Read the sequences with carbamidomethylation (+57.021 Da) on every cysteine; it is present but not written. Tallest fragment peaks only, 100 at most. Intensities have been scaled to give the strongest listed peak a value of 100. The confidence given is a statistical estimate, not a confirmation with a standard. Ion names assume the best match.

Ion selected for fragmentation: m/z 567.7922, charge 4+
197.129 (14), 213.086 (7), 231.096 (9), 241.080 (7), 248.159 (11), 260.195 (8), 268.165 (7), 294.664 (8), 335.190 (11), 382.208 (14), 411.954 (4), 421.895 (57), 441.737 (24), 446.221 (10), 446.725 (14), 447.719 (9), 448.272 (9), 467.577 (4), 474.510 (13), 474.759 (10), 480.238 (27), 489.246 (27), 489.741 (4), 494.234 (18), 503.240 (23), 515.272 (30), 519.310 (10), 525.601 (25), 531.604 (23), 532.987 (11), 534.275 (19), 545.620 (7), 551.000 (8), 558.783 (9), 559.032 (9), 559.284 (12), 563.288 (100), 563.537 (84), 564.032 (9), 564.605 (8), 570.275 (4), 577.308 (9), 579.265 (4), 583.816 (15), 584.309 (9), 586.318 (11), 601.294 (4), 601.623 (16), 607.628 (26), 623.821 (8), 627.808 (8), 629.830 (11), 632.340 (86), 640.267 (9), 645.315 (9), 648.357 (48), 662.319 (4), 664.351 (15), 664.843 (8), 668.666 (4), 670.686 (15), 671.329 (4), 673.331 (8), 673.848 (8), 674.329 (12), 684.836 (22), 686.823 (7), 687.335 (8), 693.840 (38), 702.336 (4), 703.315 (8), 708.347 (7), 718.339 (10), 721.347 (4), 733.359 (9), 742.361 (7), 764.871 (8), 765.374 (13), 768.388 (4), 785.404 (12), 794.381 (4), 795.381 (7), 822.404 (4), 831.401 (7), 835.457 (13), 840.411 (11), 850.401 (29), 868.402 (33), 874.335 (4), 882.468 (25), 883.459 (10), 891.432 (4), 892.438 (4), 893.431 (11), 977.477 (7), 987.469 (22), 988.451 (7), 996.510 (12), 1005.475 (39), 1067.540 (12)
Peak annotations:
- 248.159: y2 +TK
- 335.190: y3 +S
- 448.272: y4 +I
- 577.308: y5 +E
- 648.357: y6 +A
- 785.404: y7 +H
- 882.468: y8 +P
- 441.737: y8++
- 996.510: y9 +N
- 1067.540: y10 +A
- 534.275: y10++
- 583.816: y11++ +V
- 632.340: y12++ +P
- 421.895: y12+++
- 467.577: y13+++ +H
- 474.510: y17++++
- 670.686: y18+++ +D
- 868.402: b7
- 1005.475: b8 +H
- 503.240: b8++
- 601.294: b10++ +PV
- 693.840: b12++ +AN
- 742.361: b13++ +P
- 564.605: b15+++ +HA
- 607.628: b16+++ +E
- 645.315: b17+++ +I
- 674.329: b18+++ +S
- 768.388: y7-NH3
- 623.821: y12-NH3++
- 241.080: b2-H2O
- 640.267: b5-H2O
- 850.401: b7-H2O
- 987.469: b8-H2O
- 988.451: b8-NH3
- 494.234: b8-H2O++
- 627.808: b11-H2O++
- 684.836: b12-H2O++
- 733.359: b13-H2O++
- 231.096: a2
- 840.411: a7
- 977.477: a8
- 563.288: parent-H2O++++
- 563.537: parent-NH3++++
- 197.129: int PV
- 268.165: int PVA
- 382.208: int PVAN
- 474.759: y17++++ isotope
Best match: EQ[Deamidated]DQRPLHPVANPHAEISTK
Certainty: more likely than not
Not ruled out: EQDQ[Deamidated]RPLHPVANPHAEISTK [less likely]
The peaks do not settle the modification site.
Protein match: Cell growth-regulating nucleolar protein (LYAR, Q9NX58)
Taxon: Homo sapiens

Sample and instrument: The specimen is from Homo sapiens. Experimental condition: run type: fraction series; material: cell lysate tryptic digest; method: 2D SCX-RP UHPLC-MS/MS, long gradients; fraction: SCX 500 mM salt step. Protease for the digest: trypsin. Note that fragmentation was by HCD.